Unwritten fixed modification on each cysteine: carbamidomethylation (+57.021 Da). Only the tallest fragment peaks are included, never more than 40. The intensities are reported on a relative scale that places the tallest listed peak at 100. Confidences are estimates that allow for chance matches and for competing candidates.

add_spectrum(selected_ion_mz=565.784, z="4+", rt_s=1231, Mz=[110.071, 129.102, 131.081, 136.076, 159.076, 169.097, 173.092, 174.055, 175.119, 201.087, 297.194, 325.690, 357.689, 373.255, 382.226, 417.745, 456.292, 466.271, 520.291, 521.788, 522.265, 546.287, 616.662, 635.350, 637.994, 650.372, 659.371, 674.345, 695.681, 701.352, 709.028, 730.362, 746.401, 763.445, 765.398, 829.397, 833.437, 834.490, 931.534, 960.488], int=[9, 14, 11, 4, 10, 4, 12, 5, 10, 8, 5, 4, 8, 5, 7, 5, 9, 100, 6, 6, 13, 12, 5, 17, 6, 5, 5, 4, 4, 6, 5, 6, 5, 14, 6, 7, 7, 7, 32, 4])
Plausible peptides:
* ASW[Trp->Kynurenin]TRPEKQETLDGHM[Oxidation]VVR	likely, 80%
Measured neutral mass: 2259.107 Da
Explained peaks: 522.265 y9^2 | 131.081 a2 | 159.076 b2 | 175.119 y1 | 110.071 Imm-H | 456.292 y4-CH4SO | 357.689 y6^2 | 829.397 y7 | 520.291 y4 | 730.362 y18^3 | 765.398 y7-CH4SO | 637.994 y16^3 | 701.352 y17^3 | 373.255 y3 | 650.372 y6-CH4SO | 325.690 y6-CH4SO^2 | 960.488 b8

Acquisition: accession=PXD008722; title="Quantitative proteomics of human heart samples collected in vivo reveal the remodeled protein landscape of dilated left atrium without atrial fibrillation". The sample originates from Homo sapiens. Conditions of this sample: material: right atrium biopsy; clinical group: mitral valve regurgitation; fraction: 11. Digestion enzyme: trypsin. The instrument was Q Exactive, and the fragmentation method was HCD.